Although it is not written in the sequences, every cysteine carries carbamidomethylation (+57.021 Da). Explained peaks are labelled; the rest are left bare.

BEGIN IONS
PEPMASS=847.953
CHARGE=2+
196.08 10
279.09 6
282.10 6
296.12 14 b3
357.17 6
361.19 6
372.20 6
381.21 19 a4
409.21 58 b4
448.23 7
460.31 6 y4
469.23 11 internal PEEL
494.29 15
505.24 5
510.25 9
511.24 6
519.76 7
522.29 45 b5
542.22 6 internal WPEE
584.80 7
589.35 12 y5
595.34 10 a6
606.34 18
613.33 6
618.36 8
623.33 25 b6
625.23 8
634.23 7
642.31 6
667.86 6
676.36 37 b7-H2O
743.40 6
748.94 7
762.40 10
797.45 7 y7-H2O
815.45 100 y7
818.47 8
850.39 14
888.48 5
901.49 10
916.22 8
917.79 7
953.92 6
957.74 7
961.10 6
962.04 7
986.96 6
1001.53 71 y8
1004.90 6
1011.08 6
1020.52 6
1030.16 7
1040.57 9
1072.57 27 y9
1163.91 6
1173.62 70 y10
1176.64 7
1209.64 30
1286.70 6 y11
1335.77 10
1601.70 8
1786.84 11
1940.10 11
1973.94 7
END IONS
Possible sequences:
  (pyro)-QSPLITAWPEELISK 99%
Mods: cyclisation to pyroglutamate on the N-terminus; Theoretical neutral mass: 1693.8927 Da; Backbone bonds with an ion: 8 of 14; Taxon: Mus musculus

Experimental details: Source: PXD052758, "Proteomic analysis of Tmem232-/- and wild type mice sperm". Sampled organism(s): Mus musculus. Sample conditions: material: sperm from caudal epididymis; time: 8 weeks old; multiplexed genotypes: Tmem232 knockout and wild type. The protease used was trypsin. Measured on timsTOF Pro. Fragment m/z values are singly charged equivalents where a charge could be assigned, and as recorded otherwise.